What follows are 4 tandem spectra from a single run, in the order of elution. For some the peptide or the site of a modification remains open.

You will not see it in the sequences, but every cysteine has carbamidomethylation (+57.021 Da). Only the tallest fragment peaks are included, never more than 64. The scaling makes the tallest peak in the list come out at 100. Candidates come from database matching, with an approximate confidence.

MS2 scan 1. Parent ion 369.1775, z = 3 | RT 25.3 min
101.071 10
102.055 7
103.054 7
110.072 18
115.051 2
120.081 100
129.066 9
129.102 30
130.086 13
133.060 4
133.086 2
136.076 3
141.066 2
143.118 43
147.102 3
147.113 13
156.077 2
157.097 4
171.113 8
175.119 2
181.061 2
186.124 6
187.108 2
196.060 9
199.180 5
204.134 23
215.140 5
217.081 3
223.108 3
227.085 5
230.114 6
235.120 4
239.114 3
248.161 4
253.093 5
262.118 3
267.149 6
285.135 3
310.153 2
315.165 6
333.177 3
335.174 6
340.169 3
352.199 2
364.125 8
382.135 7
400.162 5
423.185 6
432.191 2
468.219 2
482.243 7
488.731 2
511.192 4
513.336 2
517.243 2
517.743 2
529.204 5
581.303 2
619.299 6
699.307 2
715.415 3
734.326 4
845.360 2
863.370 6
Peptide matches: unassigned
Measured neutral mass: 1104.511 Da
Part of the spectrum fits: AGLEDHFMGK (3+), giving b2 129.066, y1 147.113, y2 204.134, y3 335.174, y4 482.243, y5 619.299, y6 734.326, y7 863.370

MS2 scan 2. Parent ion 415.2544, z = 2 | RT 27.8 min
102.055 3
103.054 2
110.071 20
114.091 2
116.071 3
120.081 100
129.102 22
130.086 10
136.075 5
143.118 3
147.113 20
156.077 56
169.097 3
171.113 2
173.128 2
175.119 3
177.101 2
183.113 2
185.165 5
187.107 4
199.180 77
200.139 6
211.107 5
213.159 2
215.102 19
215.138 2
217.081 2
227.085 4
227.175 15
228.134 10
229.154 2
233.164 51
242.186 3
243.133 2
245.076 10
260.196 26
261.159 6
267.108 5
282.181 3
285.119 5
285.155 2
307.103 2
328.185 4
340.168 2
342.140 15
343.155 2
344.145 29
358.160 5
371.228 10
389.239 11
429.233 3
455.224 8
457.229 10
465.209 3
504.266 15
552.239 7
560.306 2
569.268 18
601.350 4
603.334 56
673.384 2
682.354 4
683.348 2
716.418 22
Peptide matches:
  IIVDELK	98%
Theoretical neutral mass: 828.4957 Da
Protein match: Small ribosomal subunit protein RACK1 (RACK1, P63244)
Measured neutral mass: 828.494 Da
Fragment ions:
* 147.113 = y1
* 260.196 = y2
* 389.239 = y3
* 504.266 = y4
* 603.334 = y5
* 716.418 = y6
* 227.175 = b2
* 129.102 = y1-H2O
* 130.086 = y1-NH3
* 242.186 = y2-H2O
* 371.228 = y3-H2O
* 199.180 = a2
* 328.185 = IVD internal
* 344.145 = VDE internal
* 358.160 = DEL internal
* 457.229 = IVDE internal
* 102.055 = immonium E

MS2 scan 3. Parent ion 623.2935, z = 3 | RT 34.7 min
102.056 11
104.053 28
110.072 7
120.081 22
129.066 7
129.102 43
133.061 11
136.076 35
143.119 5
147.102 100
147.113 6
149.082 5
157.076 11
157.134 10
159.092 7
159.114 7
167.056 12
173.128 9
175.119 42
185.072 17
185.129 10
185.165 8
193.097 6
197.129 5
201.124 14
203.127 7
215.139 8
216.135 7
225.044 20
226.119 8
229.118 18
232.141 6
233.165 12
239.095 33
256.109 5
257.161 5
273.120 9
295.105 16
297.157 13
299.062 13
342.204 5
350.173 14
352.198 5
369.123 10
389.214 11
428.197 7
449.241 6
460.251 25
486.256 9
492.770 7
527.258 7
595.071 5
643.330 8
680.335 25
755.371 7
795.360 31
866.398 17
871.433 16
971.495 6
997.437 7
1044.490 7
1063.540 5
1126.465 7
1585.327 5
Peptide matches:
  SKPGAAMVEMADGYAVDR	99%
Theoretical neutral mass: 1866.8604 Da
Protein match: Heterogeneous nuclear ribonucleoprotein L (HNRNPL, P14866)
Measured neutral mass: 1866.859 Da
Fragment ions:
* 175.119 = y1
* 389.214 = y3
* 460.251 = y4
* 680.335 = y6
* 795.360 = y7
* 866.398 = y8
* 997.437 = y9
* 216.135 = b2
* 871.433 = b9
* 273.120 = y2-NH3
* 352.198 = b4-H2O
* 226.119 = PGA internal
* 297.157 = PGAA internal
* 428.197 = PGAAM internal
* 102.056 = immonium E
* 104.053 = immonium M
* 136.076 = immonium Y

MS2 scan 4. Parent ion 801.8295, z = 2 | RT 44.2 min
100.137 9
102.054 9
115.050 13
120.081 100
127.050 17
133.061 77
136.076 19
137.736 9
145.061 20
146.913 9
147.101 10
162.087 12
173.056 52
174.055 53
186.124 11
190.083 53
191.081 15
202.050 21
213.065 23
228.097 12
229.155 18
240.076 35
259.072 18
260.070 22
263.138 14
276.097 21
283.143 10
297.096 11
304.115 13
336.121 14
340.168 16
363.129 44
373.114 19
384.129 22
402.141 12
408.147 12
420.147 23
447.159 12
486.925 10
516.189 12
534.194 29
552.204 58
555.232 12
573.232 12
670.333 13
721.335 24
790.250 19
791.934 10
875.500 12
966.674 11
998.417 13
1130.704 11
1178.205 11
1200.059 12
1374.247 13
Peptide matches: not identified
Measured neutral mass: 1601.644 Da

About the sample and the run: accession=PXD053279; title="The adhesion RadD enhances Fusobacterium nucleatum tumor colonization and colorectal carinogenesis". Species of origin: Homo sapiens. Experimental condition: strain: HCT116 (prey membrane proteins); material: streptavidin pull-down eluate; genotype: radD deletion F. nucleatum bait; treatment: bait: biotinylated F. nucleatum membrane proteins. Digestion protease: trypsin. MS/MS on Q Exactive HF, fragmentation by HCD.